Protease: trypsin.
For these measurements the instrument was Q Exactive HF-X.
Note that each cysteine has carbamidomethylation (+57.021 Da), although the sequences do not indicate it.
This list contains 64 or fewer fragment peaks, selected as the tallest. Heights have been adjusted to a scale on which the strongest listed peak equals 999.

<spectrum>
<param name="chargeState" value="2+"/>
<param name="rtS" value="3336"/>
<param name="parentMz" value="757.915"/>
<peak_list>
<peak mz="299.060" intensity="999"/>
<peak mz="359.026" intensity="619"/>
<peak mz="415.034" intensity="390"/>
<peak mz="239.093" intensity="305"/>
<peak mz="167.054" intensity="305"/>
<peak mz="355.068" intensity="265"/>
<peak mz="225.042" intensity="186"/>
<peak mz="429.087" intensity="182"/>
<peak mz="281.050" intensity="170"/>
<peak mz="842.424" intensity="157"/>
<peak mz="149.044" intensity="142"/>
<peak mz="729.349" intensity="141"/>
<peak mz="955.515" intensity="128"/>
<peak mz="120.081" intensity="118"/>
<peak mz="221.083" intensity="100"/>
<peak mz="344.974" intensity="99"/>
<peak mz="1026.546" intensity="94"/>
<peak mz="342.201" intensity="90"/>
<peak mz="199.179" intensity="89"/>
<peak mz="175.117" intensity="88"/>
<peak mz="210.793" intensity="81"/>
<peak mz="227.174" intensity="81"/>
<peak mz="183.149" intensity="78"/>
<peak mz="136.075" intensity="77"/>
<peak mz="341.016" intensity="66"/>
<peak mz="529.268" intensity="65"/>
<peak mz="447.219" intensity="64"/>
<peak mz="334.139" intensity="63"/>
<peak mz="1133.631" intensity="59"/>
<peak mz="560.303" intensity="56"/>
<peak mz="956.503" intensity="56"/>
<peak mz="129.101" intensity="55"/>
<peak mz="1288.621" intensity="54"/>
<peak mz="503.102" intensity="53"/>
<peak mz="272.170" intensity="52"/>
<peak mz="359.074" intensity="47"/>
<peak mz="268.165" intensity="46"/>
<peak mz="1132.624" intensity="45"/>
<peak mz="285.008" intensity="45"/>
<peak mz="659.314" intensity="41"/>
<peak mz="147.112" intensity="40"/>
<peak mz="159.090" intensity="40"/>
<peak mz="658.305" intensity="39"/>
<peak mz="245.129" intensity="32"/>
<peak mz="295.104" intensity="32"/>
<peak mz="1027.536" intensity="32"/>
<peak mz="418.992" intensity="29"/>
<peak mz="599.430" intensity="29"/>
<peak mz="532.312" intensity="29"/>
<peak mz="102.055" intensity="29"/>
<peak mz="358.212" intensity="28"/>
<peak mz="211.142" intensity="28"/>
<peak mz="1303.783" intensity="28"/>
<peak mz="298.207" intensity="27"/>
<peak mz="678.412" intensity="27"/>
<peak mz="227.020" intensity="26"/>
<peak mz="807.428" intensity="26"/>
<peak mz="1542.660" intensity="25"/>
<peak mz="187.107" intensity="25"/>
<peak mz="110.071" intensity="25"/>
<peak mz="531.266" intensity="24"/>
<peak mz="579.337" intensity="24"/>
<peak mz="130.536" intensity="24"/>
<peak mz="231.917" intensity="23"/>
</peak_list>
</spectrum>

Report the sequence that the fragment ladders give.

The uncharged mass of the precursor at m/z 757.915 (2+) is 1513.815 Da.

The y-ion series, read from the C-terminus, with a start of 19.018 (water plus a proton):
y1 175.117: +156.099 = R
y2 272.170: +97.053 = P
y(n) 529.268: +257.098 = a gap that fits A + W, or C(+57.02) + P, or E + Q (order open)
y(n) 658.305: +129.037 = E
y(n) 729.349: +71.044 = A
y(n) 842.424: +113.075 = L/I
y(n) 955.515: +113.091 = L/I
y(n) 1026.546: +71.031 = A
End of the y ladder to MH+: 488.28 = an unread stretch

b series, read from the N-terminus, beginning at a proton (1.007):
b2 227.174: +226.167 = possibly L/I + L/I
b3 342.201: +115.027 = D
b5 560.303: +218.102 = a gap that fits A + F (order open)

Across the two ladders, b 342.201 to the complement of y 1026.546: 147.08 = F

Putting the steps together: [gap 226.167]DFALLAE[gap 257.098]PR. This is not a full sequence. I and L are not distinguished.

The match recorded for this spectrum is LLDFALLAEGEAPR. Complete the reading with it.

226.167: LL, 226.168 by calculation
257.098: GEA, 257.101 by calculation
The whole peptide comes to 1513.814 Da, against 1513.815 measured.

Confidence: 0.99
Fragment assignments: y1+ 175.117; y2+ 272.170; y5+ 529.268; y6+ 658.305; y7+ 729.349; y8+ 842.424; y9+ 955.515; y10+ 1026.546; y12+ 1288.621; b2+ 227.174; b3+ 342.201; b5+ 560.303; a2+ 199.179; a5+ 532.312; immonium E 102.055; immonium F 120.081